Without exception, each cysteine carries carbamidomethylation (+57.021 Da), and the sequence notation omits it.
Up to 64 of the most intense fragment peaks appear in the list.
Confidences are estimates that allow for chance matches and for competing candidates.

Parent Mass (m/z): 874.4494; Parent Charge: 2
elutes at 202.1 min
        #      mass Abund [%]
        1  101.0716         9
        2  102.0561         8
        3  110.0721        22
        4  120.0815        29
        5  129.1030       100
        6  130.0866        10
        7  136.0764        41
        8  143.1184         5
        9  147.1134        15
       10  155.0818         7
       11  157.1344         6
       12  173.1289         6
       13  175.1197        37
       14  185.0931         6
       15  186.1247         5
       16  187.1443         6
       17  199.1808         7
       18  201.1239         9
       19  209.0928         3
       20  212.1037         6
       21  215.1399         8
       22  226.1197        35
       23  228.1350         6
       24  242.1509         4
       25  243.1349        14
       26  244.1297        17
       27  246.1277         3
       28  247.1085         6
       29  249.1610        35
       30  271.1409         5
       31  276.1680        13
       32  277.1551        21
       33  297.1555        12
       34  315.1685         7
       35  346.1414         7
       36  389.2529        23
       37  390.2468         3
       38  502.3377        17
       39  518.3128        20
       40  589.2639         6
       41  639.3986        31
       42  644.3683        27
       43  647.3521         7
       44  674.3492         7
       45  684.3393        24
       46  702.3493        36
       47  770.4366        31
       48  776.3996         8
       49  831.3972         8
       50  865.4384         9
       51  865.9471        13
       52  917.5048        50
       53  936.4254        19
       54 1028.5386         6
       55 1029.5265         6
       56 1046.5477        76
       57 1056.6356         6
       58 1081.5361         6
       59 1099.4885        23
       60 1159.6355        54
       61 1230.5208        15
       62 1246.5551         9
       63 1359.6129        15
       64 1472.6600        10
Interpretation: (pyro)-QYADKLEFMHILTR
Conf.: near certain
Modifications: cyclisation to pyroglutamate on the N-terminus
Elemental formula: C80H122N20O22S
Backbone bonds with an ion: 11 of 13
Organism: Homo sapiens
Measured neutral mass: 1746.884 Da
Order not fixed by the main ion series: Q1-A3
Peak assignments:
immonium Q	101.0716
immonium E	102.0561
immonium H	110.0721
immonium F	120.0815
immonium Y	136.0764
y1+	175.1197
internal LT-CO	187.1443
internal LT	215.1399
internal LE	243.1349
internal DK	244.1297
a2+	247.1085
y2+	276.1680
internal ADK	315.1685
b3+	346.1414
y3+	389.2529
y4+	502.3377
b5+	589.2639
y5+	639.3986
y10++	644.3683
a6+	674.3492
b6-H2O+	684.3393
b6+	702.3493
y6+	770.4366
b7+	831.3972
precursor-H2O++	865.4384
precursor-H2O++ M+1	865.9471
y7+	917.5048
y8-H2O+	1028.5386
y8-NH3+	1029.5265
y8+	1046.5477
y9+	1159.6355
b10+	1246.5551

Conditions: Taxonomy: Homo sapiens. Experimental condition: material: cell line; strain: IOSE397. enzyme=trypsin. Fragmentation mode: HCD.